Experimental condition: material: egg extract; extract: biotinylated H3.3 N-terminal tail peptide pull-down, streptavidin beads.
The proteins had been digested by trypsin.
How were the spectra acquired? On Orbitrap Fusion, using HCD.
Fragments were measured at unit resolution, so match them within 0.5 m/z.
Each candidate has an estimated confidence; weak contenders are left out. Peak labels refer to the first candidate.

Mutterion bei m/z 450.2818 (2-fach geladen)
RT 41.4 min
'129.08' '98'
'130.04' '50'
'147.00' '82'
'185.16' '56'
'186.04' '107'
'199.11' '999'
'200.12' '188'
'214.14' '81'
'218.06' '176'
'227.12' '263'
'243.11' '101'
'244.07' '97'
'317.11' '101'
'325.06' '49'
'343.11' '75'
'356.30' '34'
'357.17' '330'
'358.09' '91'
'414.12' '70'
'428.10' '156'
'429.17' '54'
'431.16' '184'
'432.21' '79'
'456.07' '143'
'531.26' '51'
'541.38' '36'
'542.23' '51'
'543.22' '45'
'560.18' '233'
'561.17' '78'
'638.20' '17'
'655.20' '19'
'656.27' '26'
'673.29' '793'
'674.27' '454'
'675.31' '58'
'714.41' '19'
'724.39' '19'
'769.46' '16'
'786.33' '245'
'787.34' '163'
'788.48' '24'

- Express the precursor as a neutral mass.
  898.549 Da, calculated as (m/z − 1.00728) × 2.

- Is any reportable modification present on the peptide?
  No, there is none to report.

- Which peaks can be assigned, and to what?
    199.11 a_2
  673.29 y_6
  674.27 y_6 isotope
  227.12 b_2
  786.33 y_7
  560.18 y_5
  431.16 y_4
  218.06 y_2
  317.11 y_3
  129.08 y_1-H2O
  147.00 y_1
  561.17 y_5 isotope
  414.12 y_4-NH3
  542.23 y_5-H2O
  656.27 y_6-NH3
  655.20 y_6-H2O

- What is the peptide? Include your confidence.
  LLLENVAK (0.99)

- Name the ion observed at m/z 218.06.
  The peak at m/z 218.06 belongs to y_2, i.e. the last 2 residues (AK), charge 1+.

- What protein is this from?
  acetyl-CoA carboxylase (acaca.S, A0A1L8H7I7), residues 2224 to 2231 (other genes whose proteins hold it: 2).